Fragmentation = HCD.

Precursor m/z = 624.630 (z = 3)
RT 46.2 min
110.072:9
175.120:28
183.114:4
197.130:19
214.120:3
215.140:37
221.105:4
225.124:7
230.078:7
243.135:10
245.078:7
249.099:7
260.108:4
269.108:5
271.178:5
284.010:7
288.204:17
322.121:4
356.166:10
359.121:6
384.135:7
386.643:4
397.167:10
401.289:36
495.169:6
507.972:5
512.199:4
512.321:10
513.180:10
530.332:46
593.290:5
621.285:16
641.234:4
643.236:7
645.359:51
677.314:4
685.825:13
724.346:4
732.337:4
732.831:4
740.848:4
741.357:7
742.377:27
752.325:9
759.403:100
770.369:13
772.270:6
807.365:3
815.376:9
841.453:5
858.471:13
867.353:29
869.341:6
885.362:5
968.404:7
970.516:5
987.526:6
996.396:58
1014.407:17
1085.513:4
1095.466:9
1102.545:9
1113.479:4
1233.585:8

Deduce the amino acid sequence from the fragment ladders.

The 3+ precursor ion, m/z 624.630, has neutral mass 1870.868 Da.

Here is the y series, read from the C-terminus and starting from water plus a proton (19.018):
y1 175.120: +156.102 = R
y2 288.204: +113.084 = L/I
y3 401.289: +113.085 = L/I
y4 530.332: +129.043 = E
y5 645.359: +115.027 = D
y6 759.403: +114.044 = N
y7 858.471: +99.068 = V
y9 1102.545: +244.074 = a mass that would fit D + E, or M(+15.99) + P
y10 1233.585: +131.040 = M
Remainder from the last y ion to MH+: 638.29 = a gap of unknown composition

b ladder (N-terminus first), start = proton (1.007):
b2 243.135: +242.128 = a mass that would fit E + L/I, or K + N
b? 885.362: +642.227 = a gap of unknown composition
b? 1014.407: +129.045 = E
b? 1113.479: +99.072 = V

From b 243.135, y 1233.585 and the neutral mass: 396.16 = a gap of unknown composition
From b 885.362, y 1102.545 and the neutral mass: 115.02 = D

Partial sequence: [gap 242.128][gap 396.16]MDEVNDELLR. L is written for L/I.

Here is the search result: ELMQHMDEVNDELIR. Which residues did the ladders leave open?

EL accounts for the 242.128 gap (calc. 242.127).
MQH accounts for the 396.16 gap (calc. 396.158).
Its calculated mass is 1870.855 Da, and the precursor gives 1870.868.

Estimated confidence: 0.99
Labelled peaks: y1+ at 175.120; y2+ at 288.204; y3+ at 401.289; y4+ at 530.332; y5+ at 645.359; y6+ at 759.403; y7+ at 858.471; y9+ at 1102.545; y10+ at 1233.585; y11++ at 685.825; y13++ at 815.376; b2+ at 243.135; b7+ at 885.362; b8+ at 1014.407; b9+ at 1113.479; y2-NH3+ at 271.178; y4-H2O+ at 512.321; y6-NH3+ at 742.377; y7-NH3+ at 841.453; y9-NH3+ at 1085.513; y11-NH3++ at 677.314; y12-H2O++ at 740.848; b2-H2O+ at 225.124; b3-H2O+ at 356.166; b5-H2O+ at 621.285; b6-H2O+ at 752.325; b7-H2O+ at 867.353; b8-H2O+ at 996.396; b9-H2O+ at 1095.466; a2+ at 215.140; int(VN) at 214.120; int(ND) at 230.078; int(DE) at 245.078; int(MQ) at 260.108; int(HM) at 269.108; int(NDE) at 359.121; int(HMD) at 384.135; int(MQH) at 397.167; int(HMDE) at 513.180; immonium H at 110.072